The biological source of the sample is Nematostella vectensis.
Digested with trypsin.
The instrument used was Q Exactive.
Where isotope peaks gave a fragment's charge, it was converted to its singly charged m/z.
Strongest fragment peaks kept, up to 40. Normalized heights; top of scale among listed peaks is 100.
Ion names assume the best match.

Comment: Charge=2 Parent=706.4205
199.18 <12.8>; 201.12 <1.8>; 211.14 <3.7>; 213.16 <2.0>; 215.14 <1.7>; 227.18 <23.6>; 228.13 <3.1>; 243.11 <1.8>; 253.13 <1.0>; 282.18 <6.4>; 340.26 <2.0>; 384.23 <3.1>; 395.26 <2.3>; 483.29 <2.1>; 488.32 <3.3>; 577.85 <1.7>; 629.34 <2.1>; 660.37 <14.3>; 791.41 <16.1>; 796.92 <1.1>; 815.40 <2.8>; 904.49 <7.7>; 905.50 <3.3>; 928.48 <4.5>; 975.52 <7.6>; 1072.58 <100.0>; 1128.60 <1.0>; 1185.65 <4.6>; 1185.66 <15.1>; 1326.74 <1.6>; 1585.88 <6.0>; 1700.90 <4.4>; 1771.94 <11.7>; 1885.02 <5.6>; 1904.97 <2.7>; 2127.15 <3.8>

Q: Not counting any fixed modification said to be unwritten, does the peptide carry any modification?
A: The answer is no.

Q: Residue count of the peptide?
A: 13 residues in total.

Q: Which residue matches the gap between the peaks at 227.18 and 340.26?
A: Taking the difference yields 113.08, in agreement with leucine or isoleucine (L/I), residue mass 113.08.

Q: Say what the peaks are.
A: y4 (488.32) | y6 +GD (660.37) | y7 +M (791.41) | y8 +L (904.49) | y9 +A (975.52) | y10 +P (1072.58) | y11 +L (1185.66) | b2 +LL (227.18) | b3 +L (340.26) | a2 (199.18) | int(LS) (201.12) | int(LP) (211.14) | int(LPA) (282.18) | int(LLPA) (395.26)

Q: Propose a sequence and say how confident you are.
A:
1. LLLPALMGDLSIR, confident

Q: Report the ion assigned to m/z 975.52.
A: Peak m/z 975.52 -> y9: the last 9 residues (ALMGDLSIR), charge 1+.

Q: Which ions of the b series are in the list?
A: b2 and b3.

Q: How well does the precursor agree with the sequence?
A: m/z (calc) = 706.4207; error = -0.3 ppm.